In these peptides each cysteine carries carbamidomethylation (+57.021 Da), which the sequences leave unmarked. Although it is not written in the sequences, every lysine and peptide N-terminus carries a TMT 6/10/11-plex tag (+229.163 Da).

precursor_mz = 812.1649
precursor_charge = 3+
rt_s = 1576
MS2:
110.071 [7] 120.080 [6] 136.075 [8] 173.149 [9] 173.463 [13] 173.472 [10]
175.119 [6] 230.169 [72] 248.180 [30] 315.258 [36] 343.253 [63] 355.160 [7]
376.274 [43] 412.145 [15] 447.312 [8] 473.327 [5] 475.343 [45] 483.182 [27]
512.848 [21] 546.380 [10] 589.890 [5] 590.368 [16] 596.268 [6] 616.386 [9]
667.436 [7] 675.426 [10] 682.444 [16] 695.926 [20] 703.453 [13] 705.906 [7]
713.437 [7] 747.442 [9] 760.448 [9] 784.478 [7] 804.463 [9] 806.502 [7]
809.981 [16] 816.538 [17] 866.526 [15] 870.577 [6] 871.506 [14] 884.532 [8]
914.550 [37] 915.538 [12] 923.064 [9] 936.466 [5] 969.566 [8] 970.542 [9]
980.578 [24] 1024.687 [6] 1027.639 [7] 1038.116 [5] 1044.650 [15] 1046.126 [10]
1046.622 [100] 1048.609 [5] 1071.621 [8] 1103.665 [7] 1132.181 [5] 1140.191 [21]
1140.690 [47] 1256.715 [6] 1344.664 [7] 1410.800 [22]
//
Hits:
1) IPVQKPGPDEVLIN(deam)VK (very high)
Elemental formula: C104[13C]12H195N22[15N]3O30
Error: -3.6 ppm
Explained intensity: 62%
Bond coverage: 11 of 15
Protein: alcohol dehydrogenase (CTHT_0004620, G0RXX4)
Taxon: Chaetomium thermophilum
Observed mass: 2433.473 Da
Order not fixed by the main ion series: P2-Q4, P6-G7, P8-D9
Fragment ions: cleaved tag = 230.169, a1 = 315.258, b1 = 343.253, y1 = 376.274, y2 = 475.343, b5 2+ = 512.848, b7 2+ = 589.890, y3 = 590.368, b4 = 667.436, internal PVQK = 682.444, b9 2+ = 695.926, y4 = 703.453, y11 2+ = 705.906, b10 2+ = 760.448, b11 2+ = 809.981, y5 = 816.538, b12 2+ = 866.526, y12 2+ = 884.532, b13-NH3 2+ = 914.550, b13 2+ = 923.064, b14 2+ = 980.578, b5 = 1024.687, y15-NH3 2+ = 1038.116, y7 = 1044.650, y15 2+ = 1046.622, y9 = 1256.715, y11 = 1410.800

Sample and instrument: Sample species: Thermochaetoides thermophila. Recorded for this sample: strain: CGMCC 3.17990; material: mycelium; medium: CCM medium; time: 3 days growth; temperature: 30, 50 and 55 °C mixed in one TMT set; fraction: 8. Digested with trypsin. MS2 spectra: HCD, acquired on Q Exactive Plus.